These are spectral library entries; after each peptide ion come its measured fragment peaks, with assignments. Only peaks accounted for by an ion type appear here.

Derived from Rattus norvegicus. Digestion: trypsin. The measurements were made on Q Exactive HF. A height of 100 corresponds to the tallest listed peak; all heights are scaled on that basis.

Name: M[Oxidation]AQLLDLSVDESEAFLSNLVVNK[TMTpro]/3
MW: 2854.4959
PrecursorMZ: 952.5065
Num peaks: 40
120.081 33 imm F
202.082 7 internal SN
217.082 5 internal ES
219.080 8 b2
245.077 6 internal DE
283.141 5 b3-64
288.119 5 internal SEA
305.214 9 intact tag
315.167 11 internal LSN
347.138 33 b3
432.228 5 a4
451.320 34 y1
460.223 22 b4
545.312 4 a5
548.336 5 y2-17
565.363 72 y2
573.307 20 b5
647.404 6 y3-17
664.432 100 y3
688.334 23 b6
737.420 4 b7-64
763.500 63 y4
801.418 25 b7
870.439 9 b8-18
876.584 10 y5
888.449 10 b8
969.507 15 b9-18
987.519 6 b9
990.627 10 y6
1060.634 5 y7-17
1077.660 17 y7
1102.545 9 b10
1190.743 5 y8
1231.588 13 b11
1300.612 10 b12-18
1318.620 6 b12
1429.651 11 b13-18
1447.662 7 b13
1500.688 7 b14-18
1518.702 21 b14
Match confidence: near certain, 99%

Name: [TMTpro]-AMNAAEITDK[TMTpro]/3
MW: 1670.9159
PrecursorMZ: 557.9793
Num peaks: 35
115.087 1 internal AA-28
143.081 2 internal AA
187.144 3 internal IT-28
189.087 2 internal TD-28
197.128 4 internal IT-18
201.087 8 internal AE
215.139 10 internal IT
217.082 2 internal TD
243.133 1 internal EI
246.091 2 internal MN
272.124 1 internal AAE
305.214 9 intact tag
334.200 2 y3^2+
348.256 2 a1
376.251 21 b1
451.320 41 y1
507.292 22 b2
548.337 2 y2-18
566.346 50 y2
593.340 3 a3
621.334 100 b3
649.384 3 y3-18
664.376 10 a4
667.394 73 y3
692.372 100 b4
735.414 4 a5
746.382 3 b5-17
762.468 1 y4-18
763.409 52 b5
780.478 15 y4
864.456 9 a6
875.424 4 b6-17
891.505 2 y5-18
892.451 73 b6
909.520 5 y5
Match confidence: near certain, 99%

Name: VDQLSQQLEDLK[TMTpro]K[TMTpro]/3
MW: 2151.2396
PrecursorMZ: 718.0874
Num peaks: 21
187.108 10 a2
215.102 22 b2
305.214 30 intact tag
343.160 75 b3
357.176 9 internal DQL
451.320 62 y1
456.242 16 b4
732.457 14 y7-18^2+
883.622 30 y2
996.706 45 y3
1111.733 48 y4
1222.766 9 y5-18
1240.776 84 y5
1353.860 89 y6
1464.893 28 y7-17
1481.919 50 y7
1591.952 34 y8-18
1609.981 26 y8
1679.984 12 y9-17
1697.009 100 y9
1810.094 21 y10
Match confidence: near certain, 99%